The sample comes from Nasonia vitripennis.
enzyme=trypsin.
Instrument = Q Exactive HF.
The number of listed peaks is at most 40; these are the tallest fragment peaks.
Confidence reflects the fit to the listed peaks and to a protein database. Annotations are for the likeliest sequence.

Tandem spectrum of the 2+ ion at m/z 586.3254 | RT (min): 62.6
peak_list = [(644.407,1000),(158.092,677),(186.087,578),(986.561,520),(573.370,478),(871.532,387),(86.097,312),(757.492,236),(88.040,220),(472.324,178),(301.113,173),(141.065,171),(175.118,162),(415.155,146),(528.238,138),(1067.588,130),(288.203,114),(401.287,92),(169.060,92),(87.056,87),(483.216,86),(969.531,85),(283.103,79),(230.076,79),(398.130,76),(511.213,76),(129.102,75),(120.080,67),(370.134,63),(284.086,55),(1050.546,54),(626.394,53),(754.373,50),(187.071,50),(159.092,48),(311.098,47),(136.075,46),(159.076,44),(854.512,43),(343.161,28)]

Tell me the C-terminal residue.
Arginine, symbol R.

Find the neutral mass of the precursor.
Take the m/z, subtract 1.00728, multiply what remains by 2, and you get 1170.636 Da.

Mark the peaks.
- y1 +R, 175.118
- y2 +L, 288.203
- y3 +I, 401.287
- y4 +A, 472.324
- y5 +T, 573.370
- y6 +A, 644.407
- y7 +L, 757.492
- y8 +N, 871.532
- y9 +D, 986.561
- b2 +NA, 186.087
- b3 +D, 301.113
- b4 +N, 415.155
- b5 +L, 528.238
- y6-H2O, 626.394
- y8-NH3, 854.512
- y9-NH3, 969.531
- b2-NH3, 169.060
- b3-H2O, 283.103
- b3-NH3, 284.086
- b4-NH3, 398.130
- b5-NH3, 511.213
- a1, 87.056
- a2, 158.092
- internal AD-CO, 159.076
- internal AD, 187.071
- internal DN, 230.076
- internal DNL, 343.161
- L/I immonium, 86.097
- D immonium, 88.040

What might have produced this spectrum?
NADNLATAILR - firm, 99%

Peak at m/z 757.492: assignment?
That's y7 at m/z 757.492, in other words the last 7 residues (LATAILR), charge 1+.

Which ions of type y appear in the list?
y1, y2, y3, y4, y5, y6, y7, y8 and y9.